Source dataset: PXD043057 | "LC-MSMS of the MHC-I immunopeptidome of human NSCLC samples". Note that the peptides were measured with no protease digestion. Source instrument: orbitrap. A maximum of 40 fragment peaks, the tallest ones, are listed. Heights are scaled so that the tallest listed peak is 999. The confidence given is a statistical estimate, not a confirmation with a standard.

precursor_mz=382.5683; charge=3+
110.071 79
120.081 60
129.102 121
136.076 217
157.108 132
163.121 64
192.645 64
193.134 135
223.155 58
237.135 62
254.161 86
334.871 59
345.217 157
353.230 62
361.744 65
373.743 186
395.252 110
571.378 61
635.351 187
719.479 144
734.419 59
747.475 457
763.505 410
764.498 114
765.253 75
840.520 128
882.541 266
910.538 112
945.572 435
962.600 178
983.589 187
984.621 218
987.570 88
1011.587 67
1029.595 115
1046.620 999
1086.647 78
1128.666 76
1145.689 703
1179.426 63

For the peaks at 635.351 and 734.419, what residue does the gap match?
A residue mass of 99.068, that of valine (V), matches the observed gap of 99.068.

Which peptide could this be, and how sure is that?
RRVVPRYTV
ID confidence: confident

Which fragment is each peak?
136.076 = immonium Y | 157.108 = b2^2 | 353.230 = internal-VPR | 373.743 = b6-H2O^2 | 395.252 = b3-NH3 | 635.351 = y5 | 734.419 = y6 | 747.475 = b6-NH3 | 764.498 = b6 | 910.538 = b7-NH3 | 1011.587 = b8-NH3 | 1145.689 = parent

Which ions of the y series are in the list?
y5 and y6.

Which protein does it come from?
Cell division cycle and apoptosis regulator protein 1 (CCAR1, Q8IX12), residues 356 to 364.